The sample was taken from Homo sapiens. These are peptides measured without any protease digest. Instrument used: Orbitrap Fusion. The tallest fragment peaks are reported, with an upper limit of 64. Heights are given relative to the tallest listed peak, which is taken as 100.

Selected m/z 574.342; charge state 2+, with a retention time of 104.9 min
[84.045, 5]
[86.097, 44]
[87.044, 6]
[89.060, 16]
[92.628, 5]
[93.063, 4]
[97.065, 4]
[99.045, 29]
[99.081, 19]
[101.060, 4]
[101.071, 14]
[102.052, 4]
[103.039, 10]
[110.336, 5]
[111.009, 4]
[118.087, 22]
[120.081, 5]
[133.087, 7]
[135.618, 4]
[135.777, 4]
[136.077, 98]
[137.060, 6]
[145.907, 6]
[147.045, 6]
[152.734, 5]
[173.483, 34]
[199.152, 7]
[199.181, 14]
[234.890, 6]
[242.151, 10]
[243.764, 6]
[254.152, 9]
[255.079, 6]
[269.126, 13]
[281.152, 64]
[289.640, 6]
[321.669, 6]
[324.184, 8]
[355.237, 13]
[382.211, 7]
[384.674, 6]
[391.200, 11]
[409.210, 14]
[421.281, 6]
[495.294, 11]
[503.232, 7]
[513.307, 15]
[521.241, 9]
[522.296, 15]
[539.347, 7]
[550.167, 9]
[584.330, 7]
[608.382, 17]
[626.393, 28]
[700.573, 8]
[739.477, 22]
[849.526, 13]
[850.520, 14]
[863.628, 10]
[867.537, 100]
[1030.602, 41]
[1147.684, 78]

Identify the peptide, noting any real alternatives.
1) LLQGTILQYV	99%

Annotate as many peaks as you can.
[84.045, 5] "Imm-Q-NH3"
[86.097, 44] "Imm-L/I"
[87.044, 6] "?"
[89.060, 16] "?"
[92.628, 5] "?"
[93.063, 4] "?"
[97.065, 4] "?"
[99.045, 29] "?"
[99.081, 19] "?"
[101.060, 4] "?"
[101.071, 14] "Imm-Q"
[102.052, 4] "?"
[103.039, 10] "?"
[110.336, 5] "?"
[111.009, 4] "?"
[118.087, 22] "y1"
[120.081, 5] "?"
[133.087, 7] "?"
[135.618, 4] "?"
[135.777, 4] "?"
[136.077, 98] "Imm-Y"
[137.060, 6] "?"
[145.907, 6] "?"
[147.045, 6] "?"
[152.734, 5] "?"
[173.483, 34] "?"
[199.152, 7] "?"
[199.181, 14] "a2"
[234.890, 6] "?"
[242.151, 10] "int. LQ"
[243.764, 6] "?"
[254.152, 9] "?"
[255.079, 6] "?"
[269.126, 13] "?"
[281.152, 64] "y2"
[289.640, 6] "?"
[321.669, 6] "?"
[324.184, 8] "?"
[355.237, 13] "b3"
[382.211, 7] "?"
[384.674, 6] "?"
[391.200, 11] "y3-H2O"
[409.210, 14] "y3"
[421.281, 6] "?"
[495.294, 11] "b5-H2O"
[503.232, 7] "?"
[513.307, 15] "b5"
[521.241, 9] "?"
[522.296, 15] "y4"
[539.347, 7] "?"
[550.167, 9] "?"
[584.330, 7] "?"
[608.382, 17] "b6-H2O"
[626.393, 28] "b6"
[700.573, 8] "?"
[739.477, 22] "b7"
[849.526, 13] "b8-H2O"
[850.520, 14] "?"
[863.628, 10] "?"
[867.537, 100] "b8"
[1030.602, 41] "b9"
[1147.684, 78] "precursor"

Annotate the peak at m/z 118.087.
The m/z 118.087 peak is y1, meaning the last residue (V), charge 1+.

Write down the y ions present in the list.
y1, y2, y3 and y4.

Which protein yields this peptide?
Cytoplasmic FMR1-interacting protein 1 (CYFIP1, Q7L576), residues 940 to 949 (not unique: other genes encoding it, 1).